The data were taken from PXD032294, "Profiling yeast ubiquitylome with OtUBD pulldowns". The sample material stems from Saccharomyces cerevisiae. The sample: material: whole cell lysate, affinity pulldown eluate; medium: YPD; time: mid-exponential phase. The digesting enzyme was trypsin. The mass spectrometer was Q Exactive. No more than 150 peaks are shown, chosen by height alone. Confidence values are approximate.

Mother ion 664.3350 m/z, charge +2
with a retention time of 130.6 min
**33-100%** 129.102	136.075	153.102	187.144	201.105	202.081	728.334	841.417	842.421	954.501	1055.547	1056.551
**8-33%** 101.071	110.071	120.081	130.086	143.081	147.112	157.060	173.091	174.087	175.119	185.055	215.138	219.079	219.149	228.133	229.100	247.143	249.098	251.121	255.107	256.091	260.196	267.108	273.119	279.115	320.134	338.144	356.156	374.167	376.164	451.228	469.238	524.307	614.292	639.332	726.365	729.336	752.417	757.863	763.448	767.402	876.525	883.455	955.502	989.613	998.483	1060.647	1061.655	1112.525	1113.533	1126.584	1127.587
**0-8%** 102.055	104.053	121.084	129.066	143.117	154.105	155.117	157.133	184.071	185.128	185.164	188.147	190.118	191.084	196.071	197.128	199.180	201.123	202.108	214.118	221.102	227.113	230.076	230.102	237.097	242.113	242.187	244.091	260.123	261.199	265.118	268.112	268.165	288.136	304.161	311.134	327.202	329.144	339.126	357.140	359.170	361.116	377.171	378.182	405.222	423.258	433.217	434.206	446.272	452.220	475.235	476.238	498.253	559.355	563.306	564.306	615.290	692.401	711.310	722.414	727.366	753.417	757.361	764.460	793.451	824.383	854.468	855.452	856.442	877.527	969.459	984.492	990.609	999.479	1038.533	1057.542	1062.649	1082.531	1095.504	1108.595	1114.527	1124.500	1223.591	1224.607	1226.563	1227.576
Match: NSATILNYFER
Certainty: 99%
Formula: C59H90N16O19
Theoretical neutral mass: 1326.6568 Da
Bond coverage: 9 of 10
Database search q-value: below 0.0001
Protein's organism: Saccharomyces cerevisiae
Precursor neutral mass: 1326.655 Da
Stretches of unproven order: N1-S2
Peaks accounted for:
102.06 Imm-E
120.08 Imm-F
121.08 Imm-F iso1
136.08 Imm-Y
173.09 int AT
174.09 a(2)
175.12 y(1)
184.07 b(2)-H2O
185.06 b(2)-NH3
187.14 int TI-CO
188.15 int TI-CO iso1
197.13 int TI-H2O
202.08 b(2)
215.14 int TI
228.13 int LN
242.11 int SAT-H2O
255.11 b(3)-H2O
256.09 b(3)-NH3
260.12 int SAT
273.12 b(3)
304.16 y(2)
356.16 b(4)-H2O
357.14 b(4)-NH3
374.17 b(4)
433.22 y(3)-H2O
434.21 y(3)-NH3
451.23 y(3)
469.24 b(5)-H2O
614.29 y(4)
615.29 y(4) iso1
711.31 y(5)-NH3
728.33 y(5)
729.34 y(5) iso1
824.38 y(6)-NH3
841.42 y(6)
842.42 y(6) iso1
954.50 y(7)
955.50 y(7) iso1
1055.55 y(8)
1056.55 y(8) iso1
1126.58 y(9)
1127.59 y(9) iso1